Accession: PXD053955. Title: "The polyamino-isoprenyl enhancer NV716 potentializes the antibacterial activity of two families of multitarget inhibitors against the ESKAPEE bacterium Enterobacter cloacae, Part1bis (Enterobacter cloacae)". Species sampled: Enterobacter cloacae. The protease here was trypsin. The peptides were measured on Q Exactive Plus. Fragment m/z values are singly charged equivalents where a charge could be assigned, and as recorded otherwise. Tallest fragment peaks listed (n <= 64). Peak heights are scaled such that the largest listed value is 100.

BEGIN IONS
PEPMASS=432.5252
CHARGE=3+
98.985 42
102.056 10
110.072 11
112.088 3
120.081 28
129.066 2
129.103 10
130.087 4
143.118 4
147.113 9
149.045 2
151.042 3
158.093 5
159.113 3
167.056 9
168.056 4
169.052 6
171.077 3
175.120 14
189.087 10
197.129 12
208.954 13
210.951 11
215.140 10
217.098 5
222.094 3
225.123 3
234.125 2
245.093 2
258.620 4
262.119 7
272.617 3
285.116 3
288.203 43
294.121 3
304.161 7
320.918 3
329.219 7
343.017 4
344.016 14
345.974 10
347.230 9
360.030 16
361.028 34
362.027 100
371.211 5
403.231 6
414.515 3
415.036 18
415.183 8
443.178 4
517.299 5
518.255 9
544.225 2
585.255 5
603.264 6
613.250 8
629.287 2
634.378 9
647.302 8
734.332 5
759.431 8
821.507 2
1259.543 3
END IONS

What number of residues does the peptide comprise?
Its length is 11 residues.

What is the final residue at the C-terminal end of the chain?
R = arginine.

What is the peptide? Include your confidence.
EGHHTSEDDLR (firm)

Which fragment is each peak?
a1 (102.056); imm(H) (110.072); imm(R-NH3) (112.088); y1-NH3 (158.093); y1 (175.120); b4-H2O²⁺ (222.094); b5-H2O²⁺ (272.617); y2 (288.203); y3 (403.231); b4-H2O (443.178); y4 (518.255); b5-H2O (544.225); y5-H2O (629.287); y5 (647.302); y6 (734.332)

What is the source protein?
2-dehydropantoate 2-reductase (panE, A0A7H8UNF6), residues 218 to 228.

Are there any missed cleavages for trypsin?
None.

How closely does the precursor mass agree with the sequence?
That is an error of 0.0 ppm, since the calculated m/z is 432.5252.